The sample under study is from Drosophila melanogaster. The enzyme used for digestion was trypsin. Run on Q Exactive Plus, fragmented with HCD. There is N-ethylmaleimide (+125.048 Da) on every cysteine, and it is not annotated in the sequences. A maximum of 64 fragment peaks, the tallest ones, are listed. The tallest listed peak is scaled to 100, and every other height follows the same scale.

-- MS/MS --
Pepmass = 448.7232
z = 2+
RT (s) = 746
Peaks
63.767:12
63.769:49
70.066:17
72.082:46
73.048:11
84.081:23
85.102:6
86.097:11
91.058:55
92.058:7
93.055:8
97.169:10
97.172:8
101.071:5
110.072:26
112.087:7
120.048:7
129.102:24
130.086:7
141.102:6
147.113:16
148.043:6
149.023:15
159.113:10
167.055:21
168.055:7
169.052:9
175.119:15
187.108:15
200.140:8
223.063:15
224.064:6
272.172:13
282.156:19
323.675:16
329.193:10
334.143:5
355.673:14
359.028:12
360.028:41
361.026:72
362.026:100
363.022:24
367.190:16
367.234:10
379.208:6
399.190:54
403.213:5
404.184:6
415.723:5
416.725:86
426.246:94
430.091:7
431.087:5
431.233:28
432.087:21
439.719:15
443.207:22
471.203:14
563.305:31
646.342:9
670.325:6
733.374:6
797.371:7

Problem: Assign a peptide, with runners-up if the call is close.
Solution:
1. VSM(ox)HPGPR: 99%

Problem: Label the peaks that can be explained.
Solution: imm P = 70.07, imm V = 72.08, imm H = 110.07, imm R-17 = 112.09, a2 = 159.11, y1 = 175.12, b2 = 187.11, y2 = 272.17, y5^2 = 282.16, y6-64^2 = 323.68, y3 = 329.19, b3 = 334.14, y6^2 = 355.67, y7-64^2 = 367.19, y7^2 = 399.19, precursor-64^2 = 416.73, y4 = 426.25, precursor-18^2 = 439.72, a4 = 443.21, b4 = 471.20, y5 = 563.31, y6-64 = 646.34, y7-64 = 733.37, y7 = 797.37

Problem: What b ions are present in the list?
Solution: b2, b3 and b4.

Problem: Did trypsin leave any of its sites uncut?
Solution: It has none.

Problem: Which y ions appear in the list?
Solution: y1, y2, y3, y4, y5, y6 and y7.

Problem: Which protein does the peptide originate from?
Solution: Glycogen debranching enzyme (CG9485-RB, C7LAB1), residues 976 to 983 (other genes whose proteins hold it: 3).